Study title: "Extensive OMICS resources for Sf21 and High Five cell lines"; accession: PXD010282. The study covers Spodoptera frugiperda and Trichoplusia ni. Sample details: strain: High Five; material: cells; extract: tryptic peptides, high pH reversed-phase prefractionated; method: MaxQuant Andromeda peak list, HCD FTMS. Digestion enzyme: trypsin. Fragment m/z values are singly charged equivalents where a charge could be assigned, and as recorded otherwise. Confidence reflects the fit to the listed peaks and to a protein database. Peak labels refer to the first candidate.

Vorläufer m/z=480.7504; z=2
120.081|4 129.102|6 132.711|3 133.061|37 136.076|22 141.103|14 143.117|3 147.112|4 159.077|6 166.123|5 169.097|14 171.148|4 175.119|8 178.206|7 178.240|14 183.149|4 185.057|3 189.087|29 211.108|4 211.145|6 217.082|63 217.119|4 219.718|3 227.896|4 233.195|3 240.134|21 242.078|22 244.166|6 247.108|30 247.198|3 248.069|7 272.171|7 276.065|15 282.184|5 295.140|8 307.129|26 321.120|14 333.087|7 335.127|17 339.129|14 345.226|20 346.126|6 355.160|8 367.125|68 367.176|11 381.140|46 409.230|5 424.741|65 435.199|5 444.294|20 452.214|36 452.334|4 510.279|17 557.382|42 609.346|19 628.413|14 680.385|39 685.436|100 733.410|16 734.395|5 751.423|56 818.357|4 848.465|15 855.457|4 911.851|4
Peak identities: 175.119 (y1) | 248.069 (a2) | 276.065 (b2) | 333.087 (b3) | 345.226 (y3) | 444.294 (y4) | 557.382 (y5) | 628.413 (y6) | 685.436 (y7)
Top candidate: DC[+57.0215]GALVGLR
ID confidence: confident, 99%
Other contenders: none
Formula: C39H69N13O13S
Intensity explained: 21%
Cleavages seen: 6 of 8
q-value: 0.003
Precursor neutral mass: 959.486 Da
Stretches of unproven order: D1-C2, G7-L8